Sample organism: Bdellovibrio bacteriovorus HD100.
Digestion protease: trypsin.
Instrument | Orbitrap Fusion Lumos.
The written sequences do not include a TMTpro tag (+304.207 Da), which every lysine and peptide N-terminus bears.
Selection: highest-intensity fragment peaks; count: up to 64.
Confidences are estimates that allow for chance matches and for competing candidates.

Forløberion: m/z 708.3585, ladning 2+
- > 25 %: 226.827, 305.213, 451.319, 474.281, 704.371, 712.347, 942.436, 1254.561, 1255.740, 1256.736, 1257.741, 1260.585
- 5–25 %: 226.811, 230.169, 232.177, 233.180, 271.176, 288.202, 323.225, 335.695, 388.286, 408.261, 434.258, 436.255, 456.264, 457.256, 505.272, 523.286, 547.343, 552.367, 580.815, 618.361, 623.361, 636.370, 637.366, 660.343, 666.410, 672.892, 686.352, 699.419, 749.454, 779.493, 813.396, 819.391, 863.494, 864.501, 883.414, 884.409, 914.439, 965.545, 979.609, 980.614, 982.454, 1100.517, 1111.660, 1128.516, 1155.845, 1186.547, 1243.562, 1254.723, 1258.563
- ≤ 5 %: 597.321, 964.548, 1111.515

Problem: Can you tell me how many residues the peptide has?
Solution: A total of 8 residues.

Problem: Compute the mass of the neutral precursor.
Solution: 1414.702 Da = 2 × (m/z − 1.00728).

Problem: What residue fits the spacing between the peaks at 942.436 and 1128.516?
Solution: gap=186.080; residue=tryptophan (W); residue mass=186.079

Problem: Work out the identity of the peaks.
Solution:
ion	m/z
y2	288.202
y3	474.281
y5	704.371
y6	819.391
y7	982.454
b1	434.258
b2	597.321
b3	712.347
b4	813.396
b5	942.436
b6	1128.516
y2-17	271.176
y3-17	457.256
y5-18	686.352
a5	914.439
a6	1100.517
whole tag	305.213

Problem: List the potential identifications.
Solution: EYDTEWLR
Chance of being right: 99%
Likely interfering peptide: MSLINTK/2 at m/z 707.93, with y1 451.319, b2 523.286, y2 552.367, b3 636.370, y3 666.410, b4 749.454, y4 779.493, b5 863.494, b6 964.548, y6 979.609